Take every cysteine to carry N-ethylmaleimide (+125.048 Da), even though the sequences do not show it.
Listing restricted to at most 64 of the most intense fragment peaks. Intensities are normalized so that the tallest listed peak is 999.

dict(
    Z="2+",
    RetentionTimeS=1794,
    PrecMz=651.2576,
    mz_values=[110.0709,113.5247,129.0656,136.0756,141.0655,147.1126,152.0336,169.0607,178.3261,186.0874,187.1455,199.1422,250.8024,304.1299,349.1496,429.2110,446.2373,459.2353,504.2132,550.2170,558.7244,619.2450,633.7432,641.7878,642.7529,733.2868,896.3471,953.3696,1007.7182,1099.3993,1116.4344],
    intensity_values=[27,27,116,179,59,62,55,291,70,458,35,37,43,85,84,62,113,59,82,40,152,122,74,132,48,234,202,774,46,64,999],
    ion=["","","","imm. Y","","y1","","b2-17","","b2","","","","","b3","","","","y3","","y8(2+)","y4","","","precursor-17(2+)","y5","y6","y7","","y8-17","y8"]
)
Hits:
#1 GQYGYNDCEK: confident, 99%
Chemical formula: C55H76N14O21S
Calculated mass: 1300.5030 Da
Intensity explained: 78%
Cleavages seen: 7 of 9
Neutral mass: 1300.501 Da

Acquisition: The study's record names Yarrowia lipolytica and Rhodotorula toruloides. Sample details: strain: IFO0880; material: cells; method: label-free data-dependent acquisition, Orbitrap Fusion Lumos. Proteolysis: trypsin. Fragmentation method: HCD.